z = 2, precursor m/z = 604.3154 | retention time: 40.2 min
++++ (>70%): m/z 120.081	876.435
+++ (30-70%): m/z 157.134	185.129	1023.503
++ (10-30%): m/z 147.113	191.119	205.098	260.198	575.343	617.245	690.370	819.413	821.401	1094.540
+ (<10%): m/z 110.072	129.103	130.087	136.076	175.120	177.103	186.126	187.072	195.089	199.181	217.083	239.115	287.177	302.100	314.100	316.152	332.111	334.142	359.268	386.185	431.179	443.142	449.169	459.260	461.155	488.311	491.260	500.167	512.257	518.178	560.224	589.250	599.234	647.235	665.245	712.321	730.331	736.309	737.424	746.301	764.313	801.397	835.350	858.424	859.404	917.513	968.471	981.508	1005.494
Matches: none found

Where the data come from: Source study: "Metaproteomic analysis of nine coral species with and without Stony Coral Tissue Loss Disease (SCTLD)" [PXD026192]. Metaproteomic survey of the coral holobiont in nine reef-building coral species sampled as apparently healthy colonies or colonies with Stony Coral Tissue Loss Disease (SCTLD), to find molecular traits of disease progression shared across species. The runs here cover six species. The sample: organism: Pseudodiploria clivosa; material: coral nubbin (tissue with skeleton). Proteins were subjected to digestion with trypsin. MS instrument: Orbitrap Fusion Lumos.